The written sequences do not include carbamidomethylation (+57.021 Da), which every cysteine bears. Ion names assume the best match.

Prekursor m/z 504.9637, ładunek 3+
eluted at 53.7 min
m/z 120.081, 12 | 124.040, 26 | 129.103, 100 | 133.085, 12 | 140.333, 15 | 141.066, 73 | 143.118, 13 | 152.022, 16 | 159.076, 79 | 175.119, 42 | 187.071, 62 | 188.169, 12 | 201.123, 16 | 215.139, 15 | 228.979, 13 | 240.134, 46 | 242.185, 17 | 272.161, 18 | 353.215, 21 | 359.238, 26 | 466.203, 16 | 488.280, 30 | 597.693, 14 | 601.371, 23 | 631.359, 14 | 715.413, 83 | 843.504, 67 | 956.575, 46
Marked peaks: 159.076 = a2, 175.119 = y1, 187.071 = b2, 201.123 = int. TV, 242.185 = int. LK, 272.161 = a3, 359.238 = y3, 488.280 = y4, 601.371 = y5, 715.413 = y6, 843.504 = y7, 956.575 = y8
Best match: GELGTVLKNLELAR (99%)
Molecular formula: C66H117N19O21; Monoisotopic mass: 1511.8671 Da; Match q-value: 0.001; Protein match: Myeloperoxidase (Mpo, A0A0G2K1A2); Stretches of unproven order: G1-E2, L3-V6, L12-A13

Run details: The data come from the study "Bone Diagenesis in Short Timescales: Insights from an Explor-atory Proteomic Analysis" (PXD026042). The sample analysed here came from Rattus rattus. Recorded for this sample: material: limb bone; extract: acid-insoluble guanidine hydrochloride extract. Cleaved with trypsin. Instrument of acquisition: Q Exactive HF.